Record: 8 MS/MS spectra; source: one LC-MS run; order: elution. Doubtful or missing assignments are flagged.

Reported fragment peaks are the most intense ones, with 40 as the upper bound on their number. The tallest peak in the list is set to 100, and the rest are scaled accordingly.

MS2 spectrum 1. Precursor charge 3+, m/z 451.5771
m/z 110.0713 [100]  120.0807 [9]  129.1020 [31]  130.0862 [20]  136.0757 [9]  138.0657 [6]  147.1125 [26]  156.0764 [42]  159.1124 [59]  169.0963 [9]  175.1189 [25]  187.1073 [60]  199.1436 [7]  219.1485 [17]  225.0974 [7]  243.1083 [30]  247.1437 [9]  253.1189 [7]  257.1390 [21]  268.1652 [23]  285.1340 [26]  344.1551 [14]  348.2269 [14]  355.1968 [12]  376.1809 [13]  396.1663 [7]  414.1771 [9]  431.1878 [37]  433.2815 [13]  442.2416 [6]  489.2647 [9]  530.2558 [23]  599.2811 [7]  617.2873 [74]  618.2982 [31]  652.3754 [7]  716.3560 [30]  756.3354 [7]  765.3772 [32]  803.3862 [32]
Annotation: 110.0713 [immonium H]; 129.1020 [y1-H2O]; 147.1125 [y1]; 130.0862 [y1-NH3]; 169.0963 [b2-NH3]; 652.3754 [y6]; 442.2416 [y4]
Shortlist:
1) KGELEGSPLTGHK (90%)
Mods: none; Elemental formula: C58H97N17O20; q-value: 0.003; Precursor neutral mass: 1351.709 Da
Probably co-isolated: HFEIGGDK (2+), giving 285.1340 [b2]; 376.1809 [y4]; 414.1771 [b3]; 489.2647 [y5]; 756.3354 [b7]; 765.3772 [y7]

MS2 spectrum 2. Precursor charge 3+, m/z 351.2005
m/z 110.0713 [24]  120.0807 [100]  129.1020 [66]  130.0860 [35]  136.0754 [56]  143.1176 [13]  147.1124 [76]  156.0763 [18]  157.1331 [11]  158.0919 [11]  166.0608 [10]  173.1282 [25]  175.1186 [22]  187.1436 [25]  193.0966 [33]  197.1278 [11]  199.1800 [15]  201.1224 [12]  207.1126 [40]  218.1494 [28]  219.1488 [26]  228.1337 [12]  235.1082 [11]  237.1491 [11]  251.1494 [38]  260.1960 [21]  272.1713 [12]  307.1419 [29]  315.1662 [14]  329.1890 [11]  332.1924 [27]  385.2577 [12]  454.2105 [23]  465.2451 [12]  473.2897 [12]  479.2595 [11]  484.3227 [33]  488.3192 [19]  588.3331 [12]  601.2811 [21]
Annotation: 147.1124 [y1]; 129.1020 [y1-H2O]; 251.1494 [b2]; 130.0860 [y1-NH3]; 218.1494 [y2]; 332.1924 [y3]; 110.0713 [immonium H]; 315.1662 [y3-NH3]; 201.1224 [y2-NH3]; 479.2595 [b4]
Shortlist:
1) IHLDQLNAK (99%)
Mods: none; Elemental formula: C46H78N14O14; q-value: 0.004; Precursor neutral mass: 1050.580 Da

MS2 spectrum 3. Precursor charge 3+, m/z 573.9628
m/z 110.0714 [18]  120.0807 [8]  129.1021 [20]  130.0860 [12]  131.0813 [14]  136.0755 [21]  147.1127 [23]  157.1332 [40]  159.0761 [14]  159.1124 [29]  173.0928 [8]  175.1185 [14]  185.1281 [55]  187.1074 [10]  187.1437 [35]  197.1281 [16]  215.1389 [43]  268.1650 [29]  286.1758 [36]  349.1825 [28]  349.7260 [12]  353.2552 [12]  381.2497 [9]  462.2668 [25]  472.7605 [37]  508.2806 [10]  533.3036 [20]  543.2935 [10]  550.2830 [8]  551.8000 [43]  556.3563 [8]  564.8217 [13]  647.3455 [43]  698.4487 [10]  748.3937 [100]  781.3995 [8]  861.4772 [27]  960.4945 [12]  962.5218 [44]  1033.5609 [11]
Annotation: 147.1127 [y1]; 129.1021 [y1-H2O]; 110.0714 [immonium H]; 159.0761 [b2]; 131.0813 [a2]; 130.0860 [y1-NH3]; 349.7260 [y6^2]; 698.4487 [y6]; 781.3995 [y13^2]; 550.2830 [y14^3]
Shortlist:
1) ASSEEHLMHPVLIEK (60%)
2) another sequence or form (40%)
Precursor neutral mass: 1718.867 Da

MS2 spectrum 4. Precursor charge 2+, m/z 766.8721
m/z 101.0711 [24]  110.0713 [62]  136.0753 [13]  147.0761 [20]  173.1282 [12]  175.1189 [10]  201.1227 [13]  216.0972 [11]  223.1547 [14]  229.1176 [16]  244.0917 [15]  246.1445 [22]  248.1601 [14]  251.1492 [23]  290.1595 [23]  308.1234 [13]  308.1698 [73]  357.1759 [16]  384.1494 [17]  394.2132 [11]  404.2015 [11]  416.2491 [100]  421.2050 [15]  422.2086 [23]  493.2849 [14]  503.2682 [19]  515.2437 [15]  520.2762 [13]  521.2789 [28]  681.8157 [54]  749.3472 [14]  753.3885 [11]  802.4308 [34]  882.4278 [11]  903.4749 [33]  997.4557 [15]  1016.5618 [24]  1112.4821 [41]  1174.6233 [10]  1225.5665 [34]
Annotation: 308.1698 [b3]; 110.0713 [immonium H]; 681.8157 [y12^2]; 1112.4821 [y10]; 1225.5665 [y11]; 290.1595 [b3-H2O]; 997.4557 [y9]; 136.0753 [immonium Y]; 753.3885 [y7]; 882.4278 [y8]; 175.1189 [y1]
Shortlist:
1) GLHLDDEYTASVGR (99%)
Mods: none; Elemental formula: C65H101N19O24; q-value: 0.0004; Precursor neutral mass: 1531.730 Da

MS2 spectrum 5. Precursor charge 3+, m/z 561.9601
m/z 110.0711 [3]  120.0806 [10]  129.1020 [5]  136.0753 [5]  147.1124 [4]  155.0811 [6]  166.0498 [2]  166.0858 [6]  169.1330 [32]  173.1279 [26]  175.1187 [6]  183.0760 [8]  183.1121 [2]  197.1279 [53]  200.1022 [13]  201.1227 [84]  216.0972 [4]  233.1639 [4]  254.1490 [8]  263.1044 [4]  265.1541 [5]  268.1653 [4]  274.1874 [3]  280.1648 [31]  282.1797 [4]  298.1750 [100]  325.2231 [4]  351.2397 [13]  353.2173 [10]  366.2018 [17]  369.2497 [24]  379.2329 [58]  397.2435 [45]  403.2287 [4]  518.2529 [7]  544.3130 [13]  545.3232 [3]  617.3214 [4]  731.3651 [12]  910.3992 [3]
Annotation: 200.1022 [b2]; 731.3651 [y6]; 183.0760 [b2-NH3]; 518.2529 [y4]; 175.1187 [y1]; 617.3214 [y5]; 403.2287 [y3]; 274.1874 [y2]
Shortlist:
1) AQPGLTATNVNVDEVR (90%)
Mods: none; Elemental formula: C70H118N22O26; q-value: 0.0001; Precursor neutral mass: 1682.858 Da

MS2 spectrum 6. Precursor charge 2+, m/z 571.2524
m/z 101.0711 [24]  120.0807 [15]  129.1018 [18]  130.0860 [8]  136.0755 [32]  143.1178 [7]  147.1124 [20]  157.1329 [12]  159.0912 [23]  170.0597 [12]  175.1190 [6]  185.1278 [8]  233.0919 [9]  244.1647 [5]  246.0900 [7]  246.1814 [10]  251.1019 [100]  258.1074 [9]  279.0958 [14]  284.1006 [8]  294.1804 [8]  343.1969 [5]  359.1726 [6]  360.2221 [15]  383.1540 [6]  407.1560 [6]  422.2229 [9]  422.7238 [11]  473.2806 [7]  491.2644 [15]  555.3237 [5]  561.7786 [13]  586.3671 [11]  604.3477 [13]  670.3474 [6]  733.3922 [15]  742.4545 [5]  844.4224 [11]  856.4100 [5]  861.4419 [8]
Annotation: 159.0912 [immonium W]; 147.1124 [y1]; 129.1018 [y1-H2O]; 120.0807 [immonium F]; 130.0860 [y1-NH3]; 284.1006 [b2-NH3]; 294.1804 [y2]
Shortlist:
1) WNGDIM[Oxidation]DFK (90%)
Mods: oxidation on M6; Elemental formula: C51H72N12O16S; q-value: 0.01; Precursor neutral mass: 1140.490 Da
Probably co-isolated: DYQELMNVK (2+), giving 246.1814 [y2]; 279.0958 [b2]; 360.2221 [y3]; 407.1560 [b3]; 491.2644 [y4]; 604.3477 [y5]; 733.3922 [y6]

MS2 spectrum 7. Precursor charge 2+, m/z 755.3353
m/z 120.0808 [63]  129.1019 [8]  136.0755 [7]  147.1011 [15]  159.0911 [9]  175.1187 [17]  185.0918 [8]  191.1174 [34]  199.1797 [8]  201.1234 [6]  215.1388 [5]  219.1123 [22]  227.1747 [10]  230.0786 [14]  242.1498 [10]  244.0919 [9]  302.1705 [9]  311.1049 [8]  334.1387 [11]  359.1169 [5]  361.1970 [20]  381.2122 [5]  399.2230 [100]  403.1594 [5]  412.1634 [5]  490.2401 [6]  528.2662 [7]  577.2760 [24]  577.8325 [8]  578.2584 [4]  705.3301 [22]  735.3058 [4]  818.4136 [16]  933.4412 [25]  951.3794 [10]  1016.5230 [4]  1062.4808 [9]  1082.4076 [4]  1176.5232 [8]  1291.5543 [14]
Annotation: 120.0808 [immonium F]; 191.1174 [a2]; 933.4412 [y7]; 577.2760 [y4]; 705.3301 [y5]; 219.1123 [b2]; 361.1970 [y2]; 175.1187 [y1]; 818.4136 [y6]; 1291.5543 [y10]; 230.0786 [int(DN)]; 334.1387 [b3]; 242.1498 [int(LQ)]; 1062.4808 [y8]; 159.0911 [immonium W]; 244.0919 [int(NE)]; 1176.5232 [y9]; 490.2401 [y3]; 403.1594 [int(SEW)]; 359.1169 [int(DNE)]
Shortlist:
1) FADNEDLQSEWR (99%)
Mods: none; Elemental formula: C65H92N18O24; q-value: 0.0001; Precursor neutral mass: 1508.656 Da

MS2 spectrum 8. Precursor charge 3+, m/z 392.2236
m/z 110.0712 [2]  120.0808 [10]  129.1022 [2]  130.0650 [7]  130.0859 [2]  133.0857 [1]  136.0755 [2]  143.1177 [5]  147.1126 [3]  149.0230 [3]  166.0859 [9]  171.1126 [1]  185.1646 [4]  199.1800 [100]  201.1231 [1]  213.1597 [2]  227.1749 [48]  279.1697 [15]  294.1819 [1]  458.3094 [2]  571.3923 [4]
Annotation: 120.0808 [immonium F]; 143.1177 [a2]; 147.1126 [y1]; 129.1022 [y1-H2O]; 136.0755 [immonium Y]; 110.0712 [immonium H]; 130.0859 [y1-NH3]; 171.1126 [b2]; 294.1819 [y2]
Shortlist:
1) GLPTHVYIFK (90%)
Mods: none; Elemental formula: C58H87N13O13; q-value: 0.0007; Precursor neutral mass: 1173.649 Da

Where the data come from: Organism of origin: Arabidopsis thaliana. Conditions of this sample: material: anthers; time: flower stage 12-15; genotype: QQS overexpression (35S:QQS-GFP); extract: anti-GFP immunoprecipitation. Protein digestion was performed with trypsin. Tandem mass spectra were obtained on LTQ by means of HCD fragmentation.